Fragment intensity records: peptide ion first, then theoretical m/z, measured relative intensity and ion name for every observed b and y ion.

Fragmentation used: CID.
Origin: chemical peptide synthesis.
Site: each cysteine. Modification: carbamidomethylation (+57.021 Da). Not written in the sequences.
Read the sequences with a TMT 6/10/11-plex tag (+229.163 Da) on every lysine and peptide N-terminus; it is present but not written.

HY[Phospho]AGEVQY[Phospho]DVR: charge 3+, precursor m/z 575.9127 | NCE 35
175.119		4 y(1)
274.187		42 y(2)
305.633		4 b(2)^2
341.152		7 b(3)^2
367.229		4 b(1)
369.662		8 b(4)^2
380.655		6 y(5)^2
389.214		5 y(3)
430.189		17 y(6)^2
434.184		45 b(5)^2
483.718		39 b(6)^2
494.710		3 y(7)^2
523.221		7 y(8)^2
547.747		36 b(7)^2
558.740		20 y(9)^2
610.259		4 b(2)
632.244		19 y(4)
669.262		8 b(8)^2
680.255		2 y(10)^2
681.296		7 b(3)
726.775		100 b(9)^2
738.317		4 b(4)
760.303		20 y(5)
776.310		7 b(10)^2
859.371		10 y(6)
867.360		20 b(5)
966.428		10 b(6)
1045.435		2 y(8)

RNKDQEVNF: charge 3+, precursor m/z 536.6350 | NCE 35
166.086		3 y(1)
280.129		7 y(2)
379.198		2 y(3)
386.271		2 b(1)
429.290		10 b(3)^2
486.803		100 b(4)^2
500.314		3 b(2)
508.240		7 y(4)
550.832		7 b(5)^2
615.354		28 b(6)^2
636.299		8 y(5)
664.888		31 b(7)^2
721.909		36 b(8)^2

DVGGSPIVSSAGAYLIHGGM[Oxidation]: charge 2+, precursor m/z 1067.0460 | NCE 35
345.197		18 b(1)
417.155		31 y(4)
444.266		11 b(2)
501.287		9 b(3)
530.239		13 y(5)
546.761		7 y(11)^2
558.308		13 b(4)
590.277		2 y(12)^2
643.323		12 y(6)
645.341		52 b(5)
696.353		1 y(14)^2
742.393		13 b(6)
788.395		5 y(16)^2
806.387		15 y(7)
816.906		2 y(17)^2
845.417		2 y(18)^2
855.477		68 b(7)
877.424		8 y(8)
894.951		4 y(19)^2
927.502		69 b(17)^2
934.445		22 y(9)
954.546		93 b(8)
956.012		55 b(18)^2
984.523		45 b(19)^2
1005.482		11 y(10)
1041.578		24 b(9)
1092.514		12 y(11)
1128.610		13 b(10)
1179.546		31 y(12)
1199.647		28 b(11)
1256.668		18 b(12)
1278.615		16 y(13)
1327.706		40 b(13)
1391.699		2 y(14)
1488.752		25 y(15)
1490.769		42 b(14)
1575.784		6 y(16)
1603.853		54 b(15)
1632.805		3 y(17)
1689.827		11 y(18)
1716.937		100 b(16)
1788.895		7 y(19)

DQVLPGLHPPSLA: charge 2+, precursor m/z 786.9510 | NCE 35
345.197		4 b(1)
367.713		4 y(7)^2
387.224		7 y(4)
473.256		4 b(2)
484.277		100 y(5)
545.316		11 b(8)^2
572.324		13 b(3)
593.843		6 b(9)^2
621.336		5 y(6)
685.408		50 b(4)
734.420		7 y(7)
742.427		19 b(12)^2
839.482		7 b(6)
888.494		15 y(9)
952.567		29 b(7)
1001.578		3 y(10)
1089.625		92 b(8)
1100.646		1 y(11)
1228.705		2 y(12)

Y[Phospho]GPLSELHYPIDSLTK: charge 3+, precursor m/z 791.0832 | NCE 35
376.276		12 y(1)
473.200		2 b(1)
477.323		11 y(2)
501.805		2 y(7)^2
530.221		1 b(2)
583.337		9 y(8)^2
590.407		13 y(3)
603.792		47 b(8)^2
627.274		5 b(3)
651.866		10 y(9)^2
677.440		30 y(4)
685.323		44 b(9)^2
708.408		8 y(10)^2
733.850		5 b(10)^2
740.358		10 b(4)
772.930		12 y(11)^2
816.446		3 y(12)^2
827.390		1 b(5)
847.905		27 b(12)^2
891.421		2 b(13)^2
905.551		5 y(6)
947.963		2 b(14)^2
950.025		1 y(15)^2
956.433		15 b(6)
998.487		4 b(15)^2
1002.603		100 y(7)
1069.517		35 b(7)
1165.667		14 y(8)
1206.576		7 b(8)
1369.639		4 b(9)

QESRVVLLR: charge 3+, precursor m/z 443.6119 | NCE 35
175.119		6 y(1)
288.203		2 y(2)
358.229		6 b(1)
365.706		9 b(4)^2
378.266		1 y(6)^2
401.287		6 y(3)
415.240		2 b(5)^2
421.782		100 y(7)^2
464.774		3 b(6)^2
486.303		4 y(8)^2
487.271		51 b(2)
500.355		7 y(4)
521.316		11 b(7)^2
574.303		2 b(3)
577.858		24 b(8)^2
599.424		9 y(5)

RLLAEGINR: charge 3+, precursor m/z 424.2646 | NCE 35
175.119		37 y(1)
193.639		21 b(1)^2
201.627		7 y(3)^2
230.137		7 y(4)^2
250.181		10 b(2)^2
289.162		16 y(2)
306.723		20 b(3)^2
330.177		3 y(6)^2
342.242		23 b(4)^2
386.271		13 b(1)
402.246		22 y(3)
406.763		83 b(5)^2
435.274		77 b(6)^2
443.261		3 y(8)^2
459.267		100 y(4)
491.816		80 b(7)^2
499.355		4 b(2)
548.837		90 b(8)^2
588.310		49 y(5)
612.439		4 b(3)
659.347		37 y(6)
683.477		3 b(4)
772.431		7 y(7)
812.519		1 b(5)
869.541		11 b(6)
885.515		4 y(8)
982.625		2 b(7)

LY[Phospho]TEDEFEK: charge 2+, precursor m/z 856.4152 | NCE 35
343.254		5 b(1)
376.276		13 y(1)
505.318		6 y(2)
586.284		5 b(2)
652.387		13 y(3)
687.332		2 b(3)
781.429		38 y(4)
816.374		100 b(4)
896.456		9 y(5)
931.401		45 b(5)
1025.499		3 y(6)
1060.444		13 b(6)
1126.547		7 y(7)
1207.512		4 b(7)
1336.555		13 b(8)
1369.576		6 y(8)